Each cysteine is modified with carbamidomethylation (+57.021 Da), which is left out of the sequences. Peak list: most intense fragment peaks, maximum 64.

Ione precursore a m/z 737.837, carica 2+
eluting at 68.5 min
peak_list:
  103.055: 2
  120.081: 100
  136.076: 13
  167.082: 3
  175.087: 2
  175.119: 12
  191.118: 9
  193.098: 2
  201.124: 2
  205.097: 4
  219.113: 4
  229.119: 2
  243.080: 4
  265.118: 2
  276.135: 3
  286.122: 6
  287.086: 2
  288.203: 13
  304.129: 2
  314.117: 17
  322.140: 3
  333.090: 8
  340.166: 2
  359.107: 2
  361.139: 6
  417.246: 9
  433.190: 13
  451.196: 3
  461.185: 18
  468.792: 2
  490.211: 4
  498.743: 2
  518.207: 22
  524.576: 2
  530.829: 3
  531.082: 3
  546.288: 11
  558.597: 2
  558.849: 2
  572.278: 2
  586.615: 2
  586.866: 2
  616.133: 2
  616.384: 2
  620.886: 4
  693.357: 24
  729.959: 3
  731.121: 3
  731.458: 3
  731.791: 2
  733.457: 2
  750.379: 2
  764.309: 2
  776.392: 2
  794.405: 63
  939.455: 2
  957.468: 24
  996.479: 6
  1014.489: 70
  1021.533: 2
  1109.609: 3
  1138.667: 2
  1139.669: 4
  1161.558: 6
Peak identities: immonium F = 120.081; immonium Y = 136.076; y1 = 175.119; int(AF-28) = 191.118; int(FG) = 205.097; int(AF) = 219.113; b2 = 243.080; int(YT) = 265.118; int(AFG) = 276.135; a3 = 286.122; y2 = 288.203; int(GYT-18) = 304.129; b3 = 314.117; int(GYT) = 322.140; y3 = 417.246; a4 = 433.190; b4 = 461.185; a5 = 490.211; y8-18^2+ = 498.743; b5 = 518.207; y4 = 546.288; y9-18^2+ = 572.278; y5 = 693.357; b7-18 = 764.309; y6-18 = 776.392; y6 = 794.405; y7-18 = 939.455; y7 = 957.468; y8-18 = 996.479; y8 = 1014.489; y9 = 1161.558
Putative IDs:
  [-17.0265]-QMAFGYTFEELR, 99%
PTMs: cyclisation to pyroglutamate on the N-terminus
Formula: C68H95N15O20S
Calculated monoisotopic mass: 1473.6599 Da
Cleavages seen: 10 of 11
From protein: Ferredoxin-dependent glutamate synthase 1 (gltB, P55037)
Location: 492-503
Species: Synechocystis sp.
Neutral mass: 1473.659 Da
Order taken from the database: Q1-M2

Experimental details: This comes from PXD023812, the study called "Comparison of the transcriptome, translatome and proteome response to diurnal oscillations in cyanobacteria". Material from Synechocystis sp. PCC 6803 substr. GT-I was analysed. The sample: strain: PCC 6803 substrain GT-I; material: cells; medium: BG-11; setting: turbidostat photobioreactor, artificial day-night light regime, 7% CO2. Digested with trypsin. For these measurements the instrument was Q Exactive HF and fragmentation was done by HCD.